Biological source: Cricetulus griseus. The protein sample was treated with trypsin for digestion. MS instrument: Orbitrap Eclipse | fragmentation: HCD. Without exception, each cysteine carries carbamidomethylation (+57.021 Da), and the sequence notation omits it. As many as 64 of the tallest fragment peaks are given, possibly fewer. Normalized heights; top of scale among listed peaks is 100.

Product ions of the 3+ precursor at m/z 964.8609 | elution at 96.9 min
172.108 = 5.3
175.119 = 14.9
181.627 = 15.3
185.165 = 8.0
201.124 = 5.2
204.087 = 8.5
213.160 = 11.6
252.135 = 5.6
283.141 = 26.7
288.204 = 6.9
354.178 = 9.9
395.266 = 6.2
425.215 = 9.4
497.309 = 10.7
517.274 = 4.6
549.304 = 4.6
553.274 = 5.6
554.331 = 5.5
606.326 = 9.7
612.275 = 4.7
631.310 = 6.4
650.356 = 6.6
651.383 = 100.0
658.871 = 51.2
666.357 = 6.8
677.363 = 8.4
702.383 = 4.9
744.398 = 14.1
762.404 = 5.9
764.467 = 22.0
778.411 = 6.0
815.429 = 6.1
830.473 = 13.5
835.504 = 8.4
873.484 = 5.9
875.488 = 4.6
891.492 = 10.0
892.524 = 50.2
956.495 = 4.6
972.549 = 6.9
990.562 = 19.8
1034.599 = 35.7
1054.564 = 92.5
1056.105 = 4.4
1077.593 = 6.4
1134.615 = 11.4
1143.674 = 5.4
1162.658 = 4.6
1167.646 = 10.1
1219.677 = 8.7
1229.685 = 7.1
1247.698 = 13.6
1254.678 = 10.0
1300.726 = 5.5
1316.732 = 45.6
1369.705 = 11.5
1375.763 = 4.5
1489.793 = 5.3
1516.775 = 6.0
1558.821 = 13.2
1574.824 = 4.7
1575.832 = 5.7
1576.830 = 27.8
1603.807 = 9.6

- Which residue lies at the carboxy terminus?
  Lysine, written K.

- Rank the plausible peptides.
  GPPPSGIATLVSGIAGGGSPGQAAGALPGPGPVK
Posterior probability: 0.99
Other possibilities: n/a

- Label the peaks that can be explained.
  497.309 -> y5 | 554.331 -> y6 +G | 651.383 -> y7 +P | 764.467 -> y8 +L | 835.504 -> y9 +A | 892.524 -> y10 +G | 1034.599 -> y12 +AA | 1162.658 -> y13 +Q | 1219.677 -> y14 +G | 1316.732 -> y15 +P | 658.871 -> y15++ | 702.383 -> y16++ +S | 1574.824 -> y19 +GGG | 252.135 -> b3 +GPP | 606.326 -> b7 | 677.363 -> b8 +A | 778.411 -> b9 +T | 891.492 -> b10 +L | 990.562 -> b11 +V | 1077.593 -> b12 +S | 1134.615 -> b13 +G | 1247.698 -> b14 +I | 1375.763 -> b16 +AG | 1489.793 -> b18 +GG | 1576.830 -> b19 +S | 650.356 -> y15-NH3++ | 873.484 -> b10-H2O | 972.549 -> b11-H2O | 1229.685 -> b14-H2O | 1300.726 -> b15-H2O | 1558.821 -> b19-H2O | 185.165 -> int LV-CO | 213.160 -> int LV | 283.141 -> int PGQ | 354.178 -> int PGQA | 425.215 -> int PGQAA | 549.304 -> int PPPSGI | 1575.832 -> y19 M+1

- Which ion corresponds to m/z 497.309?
  What appears at m/z 497.309 is y5, namely the last 5 residues (PGPVK), charge 1+.

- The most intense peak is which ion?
  The peak at m/z 651.383 is the ion y7, which here means the last 7 residues (PGPGPVK), charge 1+.

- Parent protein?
  Dynactin subunit 1 (A0A8C2QFC6), residues 1013 to 1046 (shared; other genes: 1).